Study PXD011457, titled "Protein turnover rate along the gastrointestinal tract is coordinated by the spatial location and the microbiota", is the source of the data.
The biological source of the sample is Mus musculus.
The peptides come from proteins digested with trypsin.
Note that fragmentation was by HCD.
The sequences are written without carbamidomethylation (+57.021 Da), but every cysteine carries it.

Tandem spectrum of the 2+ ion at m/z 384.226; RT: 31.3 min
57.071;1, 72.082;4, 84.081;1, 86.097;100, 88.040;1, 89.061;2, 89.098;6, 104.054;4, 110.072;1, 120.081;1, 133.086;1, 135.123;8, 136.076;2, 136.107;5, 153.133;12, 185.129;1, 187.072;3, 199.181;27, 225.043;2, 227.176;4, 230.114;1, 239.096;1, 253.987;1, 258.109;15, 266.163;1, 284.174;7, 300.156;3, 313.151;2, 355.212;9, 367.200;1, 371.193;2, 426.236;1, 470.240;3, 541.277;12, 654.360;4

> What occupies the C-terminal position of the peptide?
Lysine, written K.

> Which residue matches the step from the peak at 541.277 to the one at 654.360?
The peaks are 113.083 apart, matching leucine or isoleucine (L/I) with residue mass 113.084.

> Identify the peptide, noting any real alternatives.
LLADAMK[Label:13C(6)] (0.99)

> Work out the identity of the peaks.
86.10 -> Imm-L/I; 88.04 -> Imm-D; 104.05 -> Imm-M; 135.12 -> y1-H2O; 136.11 -> y1-NH3; 153.13 -> y1; 185.13 -> int LA; 187.07 -> int AD; 199.18 -> a2; 227.18 -> b2; 258.11 -> int ADA; 266.16 -> y2-H2O; 284.17 -> y2; 300.16 -> int LAD; 355.21 -> y3; 371.19 -> int LADA; 470.24 -> y4; 541.28 -> y5; 654.36 -> y6

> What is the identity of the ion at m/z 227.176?
What appears at m/z 227.176 is b2, namely the first 2 residues (LL), charge 1+.

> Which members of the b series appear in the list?
b2.